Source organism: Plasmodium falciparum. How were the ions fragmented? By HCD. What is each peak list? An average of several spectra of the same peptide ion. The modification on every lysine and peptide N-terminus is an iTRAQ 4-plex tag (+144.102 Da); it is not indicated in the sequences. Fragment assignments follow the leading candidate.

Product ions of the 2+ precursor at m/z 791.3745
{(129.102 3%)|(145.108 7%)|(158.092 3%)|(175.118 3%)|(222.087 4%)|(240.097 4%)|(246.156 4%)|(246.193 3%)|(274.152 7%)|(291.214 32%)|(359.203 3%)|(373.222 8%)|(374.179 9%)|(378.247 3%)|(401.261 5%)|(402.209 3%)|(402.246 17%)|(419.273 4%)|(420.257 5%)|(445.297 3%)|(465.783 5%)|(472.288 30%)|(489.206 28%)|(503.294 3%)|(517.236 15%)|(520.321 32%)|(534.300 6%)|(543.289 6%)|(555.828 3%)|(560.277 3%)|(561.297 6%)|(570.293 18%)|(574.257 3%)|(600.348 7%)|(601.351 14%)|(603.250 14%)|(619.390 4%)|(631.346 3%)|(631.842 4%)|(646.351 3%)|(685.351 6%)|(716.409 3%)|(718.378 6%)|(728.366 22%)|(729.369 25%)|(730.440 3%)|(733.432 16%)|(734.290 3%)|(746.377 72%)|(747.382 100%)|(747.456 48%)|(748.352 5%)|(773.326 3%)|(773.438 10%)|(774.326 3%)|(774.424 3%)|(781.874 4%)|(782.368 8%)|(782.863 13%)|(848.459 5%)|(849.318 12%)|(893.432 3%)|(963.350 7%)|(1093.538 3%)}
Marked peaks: y1 +K 291.21; y2 +Q 419.27; y3 +T 520.32; y4 +V 619.39; y5 +N 733.43; y6 +D 848.46; y8 +NM 1093.54; b2 +ND 374.18; b3 +D 489.21; b4 +N 603.25; b5 +M 734.29; b6 +D 849.32; b7 +N 963.35; y2-18 401.26; y2-17 402.25; y3-17 503.29; y5-17 716.41; precursor-18^2 782.37; precursor-17^2 782.86; intact tag 145.11
Interpretation: NDDNMDNVTQK, 99%
PTMs: only the fixed ones | Chemical formula: C57[13C]6H104N18[15N]2O25S | Matched intensity: 31% | Cleavages seen: 9 of 10